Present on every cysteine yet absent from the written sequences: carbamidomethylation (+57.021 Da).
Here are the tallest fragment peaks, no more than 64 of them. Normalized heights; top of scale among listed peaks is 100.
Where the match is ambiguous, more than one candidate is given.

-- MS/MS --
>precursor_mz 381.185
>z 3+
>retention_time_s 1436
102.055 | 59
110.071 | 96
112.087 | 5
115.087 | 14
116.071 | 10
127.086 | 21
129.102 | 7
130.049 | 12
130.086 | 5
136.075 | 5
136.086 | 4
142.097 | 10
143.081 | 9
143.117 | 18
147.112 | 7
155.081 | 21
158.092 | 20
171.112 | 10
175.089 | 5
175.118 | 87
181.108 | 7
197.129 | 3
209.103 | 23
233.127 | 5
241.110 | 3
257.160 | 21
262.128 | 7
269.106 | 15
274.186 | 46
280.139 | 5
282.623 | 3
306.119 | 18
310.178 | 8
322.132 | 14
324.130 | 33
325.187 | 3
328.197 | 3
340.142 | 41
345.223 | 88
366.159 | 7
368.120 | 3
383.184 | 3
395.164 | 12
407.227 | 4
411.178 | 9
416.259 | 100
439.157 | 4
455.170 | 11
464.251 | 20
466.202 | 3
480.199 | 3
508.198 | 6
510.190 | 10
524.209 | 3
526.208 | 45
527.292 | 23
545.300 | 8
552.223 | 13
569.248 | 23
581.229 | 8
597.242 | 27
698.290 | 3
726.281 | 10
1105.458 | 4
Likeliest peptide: AMHADAEAAVR - 0.99
PTMs: none; Formula: C46H76N16O16S; Theoretical neutral mass: 1140.5346 Da; Cleavages seen: 8 of 10; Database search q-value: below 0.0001; From protein: Serine--tRNA ligase (serS, A0AA87TG11)
Explained peaks: immonium E = 102.055, immonium H = 110.071, immonium R-NH3 = 112.087, int(AA-CO) = 115.087, int(AA) = 143.081, int(AV-CO) = 143.117, y1-NH3 = 158.092, int(AV) = 171.112, a2 = 175.089, y1 = 175.118, int(HA-CO) = 181.108, int(HA) = 209.103, int(MH-CO) = 241.110, y2-NH3 = 257.160, int(MH) = 269.106, y2 = 274.186, b3-H2O = 322.132, int(HAD) = 324.130, y3-NH3 = 328.197, b3 = 340.142, y3 = 345.223, a4 = 383.184, int(HADA) = 395.164, b4 = 411.178, y4 = 416.259, int(MHAD) = 455.170, b5-H2O = 508.198, b5 = 526.208, y5-H2O = 527.292, y5 = 545.300, a6 = 569.248, b6 = 597.242, a7 = 698.290, b7 = 726.281

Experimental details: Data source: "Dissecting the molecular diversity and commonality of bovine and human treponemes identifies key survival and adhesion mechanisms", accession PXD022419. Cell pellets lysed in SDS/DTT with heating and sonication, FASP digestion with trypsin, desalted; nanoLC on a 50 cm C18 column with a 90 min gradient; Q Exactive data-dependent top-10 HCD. Sample details: material: cell pellet. Enzyme: trypsin. Measured on Q Exactive.